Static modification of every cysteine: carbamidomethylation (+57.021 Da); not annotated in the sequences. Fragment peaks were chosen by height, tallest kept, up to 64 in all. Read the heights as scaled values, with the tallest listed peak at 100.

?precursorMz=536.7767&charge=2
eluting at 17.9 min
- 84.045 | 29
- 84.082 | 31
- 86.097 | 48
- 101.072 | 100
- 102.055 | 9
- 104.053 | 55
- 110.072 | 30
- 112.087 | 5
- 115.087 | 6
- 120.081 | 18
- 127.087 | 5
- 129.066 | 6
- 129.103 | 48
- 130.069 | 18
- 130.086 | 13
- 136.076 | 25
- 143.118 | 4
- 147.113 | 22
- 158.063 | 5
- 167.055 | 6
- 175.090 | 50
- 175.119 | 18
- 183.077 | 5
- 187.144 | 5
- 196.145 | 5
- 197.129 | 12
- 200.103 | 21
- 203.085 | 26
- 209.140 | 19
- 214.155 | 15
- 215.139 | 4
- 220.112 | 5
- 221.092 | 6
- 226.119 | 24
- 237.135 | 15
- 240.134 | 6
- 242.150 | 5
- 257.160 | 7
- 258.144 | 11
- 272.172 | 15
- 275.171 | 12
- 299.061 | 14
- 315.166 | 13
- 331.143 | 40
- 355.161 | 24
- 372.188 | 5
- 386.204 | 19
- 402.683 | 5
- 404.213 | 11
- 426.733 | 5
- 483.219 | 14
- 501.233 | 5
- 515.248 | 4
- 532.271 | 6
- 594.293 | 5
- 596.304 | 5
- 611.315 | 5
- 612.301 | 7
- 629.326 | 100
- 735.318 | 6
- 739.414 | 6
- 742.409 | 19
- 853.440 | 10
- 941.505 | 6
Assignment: MAQLPQEQK, probability 0.99
Modifications: none
Formula: C45H77N13O15S
Intensity explained: 73%
Cleavages seen: 8 of 8
Protein's organism: Homo sapiens
Neutral mass: 1071.539 Da
Residues whose order the peaks leave open: none
What each peak is:
E-H2O immonium: 84.05
K-NH3 immonium: 84.08
L/I immonium: 86.10
Q immonium: 101.07
E immonium: 102.06
M immonium: 104.05
y1-H2O+: 129.10
y1-NH3+: 130.09
y1+: 147.11
a2+: 175.09
int(AQ): 200.10
b2+: 203.09
int(QL-CO): 214.16
int(PQ): 226.12
int(QL): 242.15
y2-H2O+: 257.16
y2-NH3+: 258.14
y2+: 275.17
y5++: 315.17
b3+: 331.14
int(PQE): 355.16
y3-H2O+: 386.20
y3+: 404.21
y7-H2O++: 426.73
int(PQEQ): 483.22
y4-NH3+: 515.25
y4+: 532.27
y5-H2O+: 611.32
y5-NH3+: 612.30
y5+: 629.33
y6+: 742.41
y7-NH3+: 853.44
y8+: 941.51

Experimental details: Sample species: Homo sapiens. Sample conditions: material: lung tissue; clinical group: lung squamous cell carcinoma tumor; method: label-free LC-MS/MS, Q Exactive, basic reversed-phase fractionation; fraction: bRPLC fraction 02. Fragmentation was carried out by HCD.